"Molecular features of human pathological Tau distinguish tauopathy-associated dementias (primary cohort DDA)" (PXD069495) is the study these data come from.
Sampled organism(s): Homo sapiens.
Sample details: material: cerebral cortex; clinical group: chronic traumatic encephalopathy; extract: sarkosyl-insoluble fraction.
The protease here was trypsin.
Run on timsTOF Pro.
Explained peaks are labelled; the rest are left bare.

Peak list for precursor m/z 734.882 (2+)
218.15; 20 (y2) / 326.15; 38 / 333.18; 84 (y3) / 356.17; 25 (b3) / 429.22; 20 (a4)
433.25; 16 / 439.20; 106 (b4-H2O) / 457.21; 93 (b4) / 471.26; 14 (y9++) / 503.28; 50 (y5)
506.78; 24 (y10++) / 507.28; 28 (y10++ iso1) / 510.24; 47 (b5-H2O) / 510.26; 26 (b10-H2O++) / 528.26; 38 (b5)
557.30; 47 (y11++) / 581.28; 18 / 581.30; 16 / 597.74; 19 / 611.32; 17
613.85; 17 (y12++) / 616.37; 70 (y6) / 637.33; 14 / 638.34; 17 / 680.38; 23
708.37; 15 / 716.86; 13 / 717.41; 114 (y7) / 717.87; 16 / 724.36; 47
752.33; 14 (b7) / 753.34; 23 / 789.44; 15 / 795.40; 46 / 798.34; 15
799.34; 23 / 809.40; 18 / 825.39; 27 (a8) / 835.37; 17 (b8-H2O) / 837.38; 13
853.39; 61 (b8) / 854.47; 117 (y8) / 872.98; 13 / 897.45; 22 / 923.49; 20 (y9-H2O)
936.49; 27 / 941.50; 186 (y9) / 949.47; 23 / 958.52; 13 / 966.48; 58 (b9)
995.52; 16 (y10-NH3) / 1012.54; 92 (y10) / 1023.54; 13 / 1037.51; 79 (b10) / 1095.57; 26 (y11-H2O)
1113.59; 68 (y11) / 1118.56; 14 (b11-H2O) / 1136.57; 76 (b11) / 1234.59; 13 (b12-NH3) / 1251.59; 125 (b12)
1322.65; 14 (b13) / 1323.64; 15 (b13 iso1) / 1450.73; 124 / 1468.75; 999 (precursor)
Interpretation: (pyro)-QMLTASHTLAVDAK
Confidence in the match: high
Mods: cyclisation to pyroglutamate on the N-terminus
Molecular formula: C63H105N17O21S
Calculated mass: 1467.7392 Da
Share of listed intensity explained: 81%
Protein's organism: Homo sapiens
Stretches of unproven order: Q1-M2